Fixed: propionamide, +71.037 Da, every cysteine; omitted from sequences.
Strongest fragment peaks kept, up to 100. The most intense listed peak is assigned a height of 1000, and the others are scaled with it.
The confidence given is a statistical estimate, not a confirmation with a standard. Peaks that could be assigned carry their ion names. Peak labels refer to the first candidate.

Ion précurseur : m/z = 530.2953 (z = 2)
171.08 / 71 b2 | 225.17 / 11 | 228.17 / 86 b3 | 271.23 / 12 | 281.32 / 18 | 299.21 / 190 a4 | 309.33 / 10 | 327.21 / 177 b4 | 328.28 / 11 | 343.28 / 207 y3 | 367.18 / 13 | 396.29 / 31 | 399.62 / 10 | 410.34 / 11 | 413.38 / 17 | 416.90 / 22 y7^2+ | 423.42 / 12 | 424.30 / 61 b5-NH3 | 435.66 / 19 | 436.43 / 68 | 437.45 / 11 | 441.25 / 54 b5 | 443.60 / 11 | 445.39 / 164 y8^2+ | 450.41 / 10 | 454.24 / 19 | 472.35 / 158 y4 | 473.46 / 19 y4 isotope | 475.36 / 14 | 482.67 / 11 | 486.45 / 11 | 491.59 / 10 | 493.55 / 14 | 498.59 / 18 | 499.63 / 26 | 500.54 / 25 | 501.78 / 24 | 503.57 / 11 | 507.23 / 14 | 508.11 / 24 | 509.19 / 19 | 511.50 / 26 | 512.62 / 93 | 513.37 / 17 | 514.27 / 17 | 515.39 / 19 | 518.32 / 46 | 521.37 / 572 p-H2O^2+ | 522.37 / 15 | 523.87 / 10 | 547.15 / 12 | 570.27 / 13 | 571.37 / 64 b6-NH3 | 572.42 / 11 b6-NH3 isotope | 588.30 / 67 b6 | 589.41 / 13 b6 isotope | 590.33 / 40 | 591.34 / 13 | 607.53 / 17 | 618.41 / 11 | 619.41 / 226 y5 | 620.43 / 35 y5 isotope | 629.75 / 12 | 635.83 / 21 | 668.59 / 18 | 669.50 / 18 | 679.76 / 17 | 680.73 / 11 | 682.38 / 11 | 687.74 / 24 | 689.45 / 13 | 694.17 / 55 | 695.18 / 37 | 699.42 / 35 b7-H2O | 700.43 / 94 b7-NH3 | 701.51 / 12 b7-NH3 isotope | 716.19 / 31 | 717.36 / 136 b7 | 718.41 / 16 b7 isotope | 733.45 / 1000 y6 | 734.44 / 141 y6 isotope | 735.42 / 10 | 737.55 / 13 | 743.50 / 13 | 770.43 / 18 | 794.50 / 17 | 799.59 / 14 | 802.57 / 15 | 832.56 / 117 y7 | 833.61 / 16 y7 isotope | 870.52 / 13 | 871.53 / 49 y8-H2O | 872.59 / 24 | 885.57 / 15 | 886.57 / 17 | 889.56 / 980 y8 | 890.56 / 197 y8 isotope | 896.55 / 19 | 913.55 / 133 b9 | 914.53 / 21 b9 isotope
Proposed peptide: GIGVNFEPVK
Certainty: 99%
Modified residues: none; Explained intensity: 80%; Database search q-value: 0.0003; Organism: Clostridioides difficile; Observed mass: 1058.576 Da; Stretches of unproven order: G1-I2, P8-V9

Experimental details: Taxon: Clostridioides difficile 630. Conditions of this sample: strain: 630Δerm; material: cells; extract: cytosolic protein fraction; medium: brain heart infusion (BHI) complex medium; time: late exponential phase; internal standard: 15N-labelled cells grown on 15N-CDCM. Digestion enzyme: trypsin. Fragmentation: CID; instrument: LTQ Orbitrap Velos. Expect fragment mass errors of up to 0.5 m/z.